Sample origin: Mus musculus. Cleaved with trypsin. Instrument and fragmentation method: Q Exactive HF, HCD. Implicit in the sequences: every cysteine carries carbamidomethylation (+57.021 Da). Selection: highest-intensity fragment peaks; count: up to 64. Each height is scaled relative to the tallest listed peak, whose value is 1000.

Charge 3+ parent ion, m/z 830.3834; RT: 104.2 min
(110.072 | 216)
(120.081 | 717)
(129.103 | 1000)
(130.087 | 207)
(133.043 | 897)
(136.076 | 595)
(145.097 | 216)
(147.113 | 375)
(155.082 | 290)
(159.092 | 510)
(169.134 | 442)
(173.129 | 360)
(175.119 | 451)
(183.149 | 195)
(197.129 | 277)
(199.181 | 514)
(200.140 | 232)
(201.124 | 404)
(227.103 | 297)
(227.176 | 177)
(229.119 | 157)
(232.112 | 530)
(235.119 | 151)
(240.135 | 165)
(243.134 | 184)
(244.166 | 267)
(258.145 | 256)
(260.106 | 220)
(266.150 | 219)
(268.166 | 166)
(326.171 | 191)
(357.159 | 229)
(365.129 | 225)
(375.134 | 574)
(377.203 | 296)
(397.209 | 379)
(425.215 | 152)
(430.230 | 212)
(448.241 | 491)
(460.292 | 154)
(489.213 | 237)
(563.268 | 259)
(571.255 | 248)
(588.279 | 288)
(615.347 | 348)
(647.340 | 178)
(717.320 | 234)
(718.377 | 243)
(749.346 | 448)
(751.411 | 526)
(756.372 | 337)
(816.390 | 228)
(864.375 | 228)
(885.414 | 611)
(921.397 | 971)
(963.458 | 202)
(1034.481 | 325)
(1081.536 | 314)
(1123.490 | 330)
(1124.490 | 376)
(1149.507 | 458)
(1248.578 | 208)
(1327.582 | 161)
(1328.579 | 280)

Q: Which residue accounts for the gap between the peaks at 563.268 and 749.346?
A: With a residue mass of 186.079, tryptophan (W) matches the gap of 186.078.

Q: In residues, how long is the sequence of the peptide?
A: Length: 22 residues.

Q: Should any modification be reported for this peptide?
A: No, none.

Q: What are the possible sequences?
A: AKECPGIEPVCVDLGDWDATEK
ID confidence: 0.99
Alternative assignments: none close

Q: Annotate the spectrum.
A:
* 129.103 = y(1)-H2O
* 130.087 = y(1)-NH3
* 133.043 = Imm-C(cam)
* 147.113 = y(1)
* 159.092 = Imm-W
* 200.140 = b(2)
* 258.145 = y(2)-H2O
* 268.166 = int(PGI)
* 326.171 = int(EPV)
* 357.159 = int(PVC)
* 375.134 = int(CVD)
* 377.203 = y(3)
* 397.209 = int(PGIE)
* 430.230 = y(4)-H2O
* 448.241 = y(4)
* 489.213 = b(4)
* 563.268 = y(5)
* 571.255 = int(PVCVD)
* 749.346 = y(6)
* 756.372 = b(7)
* 864.375 = y(7)
* 885.414 = b(8)
* 921.397 = y(8)
* 1034.481 = y(9)
* 1081.536 = b(10)
* 1149.507 = y(10)
* 1248.578 = y(11)

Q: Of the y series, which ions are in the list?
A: y1, y3, y4, y5, y6, y7, y8, y9, y10 and y11.

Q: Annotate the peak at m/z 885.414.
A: Peak m/z 885.414 -> b(8): the first 8 residues (AKECPGIE), charge 1+.

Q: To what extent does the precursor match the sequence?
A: Computed m/z 830.3823, giving +1.3 ppm error.